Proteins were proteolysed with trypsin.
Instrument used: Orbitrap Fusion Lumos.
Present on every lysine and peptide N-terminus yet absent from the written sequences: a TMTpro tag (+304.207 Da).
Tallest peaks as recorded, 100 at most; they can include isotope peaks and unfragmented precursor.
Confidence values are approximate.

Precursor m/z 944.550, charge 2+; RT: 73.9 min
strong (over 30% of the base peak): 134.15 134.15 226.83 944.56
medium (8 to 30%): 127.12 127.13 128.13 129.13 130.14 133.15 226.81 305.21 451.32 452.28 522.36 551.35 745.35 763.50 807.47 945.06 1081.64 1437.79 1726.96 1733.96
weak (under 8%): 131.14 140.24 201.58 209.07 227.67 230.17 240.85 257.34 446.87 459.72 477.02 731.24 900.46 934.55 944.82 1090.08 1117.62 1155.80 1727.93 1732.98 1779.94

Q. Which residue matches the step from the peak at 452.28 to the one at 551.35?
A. Taking the difference yields 99.07, in agreement with valine (V), residue mass 99.07.

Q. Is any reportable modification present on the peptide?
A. No, there is none to report.

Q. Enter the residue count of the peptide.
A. A total of 11 residues.

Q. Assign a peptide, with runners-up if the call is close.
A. FVQQFGNQLAK
Estimated probability: 0.99

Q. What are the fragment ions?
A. reporter ion = 134.15, reporter ion = 134.15, reporter ion = 133.15, reporter ion = 127.13, reporter ion = 127.12, b1 = 452.28, reporter ion = 130.14, reporter ion = 128.13, y1 = 451.32, b4 = 807.47, cleaved tag = 305.21, y2 = 522.36, b2 = 551.35, y7 = 1081.64, b10 = 1437.79, reporter ion = 129.13, y4 = 763.50, reporter ion = 131.14

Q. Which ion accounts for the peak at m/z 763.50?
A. The peak at m/z 763.50 is assigned to y4, which represents the last 4 residues (QLAK), charge 1+.

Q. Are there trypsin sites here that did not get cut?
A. Zero missed sites.

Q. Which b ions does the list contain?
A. b1, b2, b4 and b10.

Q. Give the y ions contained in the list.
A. y1, y2, y4 and y7.